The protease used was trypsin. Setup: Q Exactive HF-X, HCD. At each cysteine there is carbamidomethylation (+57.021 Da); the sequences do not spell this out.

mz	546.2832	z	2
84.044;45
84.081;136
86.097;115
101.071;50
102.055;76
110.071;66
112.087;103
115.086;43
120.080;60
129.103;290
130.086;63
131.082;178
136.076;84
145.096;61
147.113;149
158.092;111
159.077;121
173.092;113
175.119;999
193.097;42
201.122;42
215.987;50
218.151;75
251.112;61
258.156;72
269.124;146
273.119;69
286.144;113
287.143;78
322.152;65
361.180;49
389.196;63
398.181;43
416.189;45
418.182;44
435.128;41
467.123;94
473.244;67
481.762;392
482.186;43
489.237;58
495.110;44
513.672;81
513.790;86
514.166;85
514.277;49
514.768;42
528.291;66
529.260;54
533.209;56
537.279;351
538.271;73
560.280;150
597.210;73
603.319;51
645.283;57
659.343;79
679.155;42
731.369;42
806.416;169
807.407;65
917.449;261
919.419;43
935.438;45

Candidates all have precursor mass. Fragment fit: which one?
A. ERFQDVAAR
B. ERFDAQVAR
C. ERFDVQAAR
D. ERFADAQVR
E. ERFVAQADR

(E)
Matching the b and y ions to the spectrum gives 5 for A, 5 for B, 5 for C, 5 for D and 10 for E.

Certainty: firm, 99%
Annotation:
ion	m/z
y(1)	175.119
y(3)	361.180
y(4)	489.237
y(5)	560.280
y(6)	659.343
y(7)	806.416
y(8)++	481.762
b(5)	603.319
b(6)	731.369
b(8)	917.449
y(1)-NH3	158.092
y(2)-NH3	273.119
y(8)-NH3++	473.244
b(2)-NH3	269.124
b(3)-NH3	416.189
b(4)-H2O	514.277
a(1)	102.055
a(2)	258.156
precursor-H2O++	537.279
imm. E-H2O	84.044
imm. Q	101.071
imm. R-NH3	112.087
imm. F	120.080